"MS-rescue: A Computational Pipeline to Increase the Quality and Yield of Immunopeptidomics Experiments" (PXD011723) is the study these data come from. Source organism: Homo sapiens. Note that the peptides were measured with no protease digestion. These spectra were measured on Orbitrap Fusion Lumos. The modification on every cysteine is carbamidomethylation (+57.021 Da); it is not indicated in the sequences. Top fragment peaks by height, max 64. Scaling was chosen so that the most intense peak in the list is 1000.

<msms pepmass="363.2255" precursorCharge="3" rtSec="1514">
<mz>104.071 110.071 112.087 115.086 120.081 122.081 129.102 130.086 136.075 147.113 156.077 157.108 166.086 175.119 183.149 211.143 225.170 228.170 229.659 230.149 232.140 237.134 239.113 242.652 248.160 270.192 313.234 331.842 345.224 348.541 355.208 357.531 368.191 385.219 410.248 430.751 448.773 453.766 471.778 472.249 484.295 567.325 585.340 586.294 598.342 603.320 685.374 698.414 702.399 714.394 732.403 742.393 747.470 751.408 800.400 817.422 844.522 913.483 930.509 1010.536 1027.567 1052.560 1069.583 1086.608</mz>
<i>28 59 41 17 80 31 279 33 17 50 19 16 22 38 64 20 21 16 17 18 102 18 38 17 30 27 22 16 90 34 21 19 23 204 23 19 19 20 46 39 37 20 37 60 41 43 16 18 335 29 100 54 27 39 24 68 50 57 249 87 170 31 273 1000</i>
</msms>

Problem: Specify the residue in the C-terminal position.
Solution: Residue: lysine (K).

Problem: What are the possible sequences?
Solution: KVKFTVHTK
P(correct): 99%

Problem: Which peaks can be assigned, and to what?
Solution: 110.071 immonium H | 120.081 immonium F | 129.102 y1-H2O | 130.086 y1-NH3 | 147.113 y1 | 211.143 b2-NH3 | 228.170 b2 | 230.149 y2-H2O | 242.652 y4(2+) | 248.160 y2 | 368.191 y3-NH3 | 385.219 y3 | 430.751 y7(2+) | 471.778 y8-NH3(2+) | 484.295 y4 | 567.325 y5-H2O | 585.340 y5 | 714.394 y6-H2O | 732.403 y6
Likely interfering peptide: RLDSNRIGR (3+), giving 175.119 y1 | 232.140 y2 | 270.192 b2 | 345.224 y3 | 472.249 b4 | 586.294 b5 | 702.399 y6 | 742.393 b6 | 817.422 y7 | 930.509 y8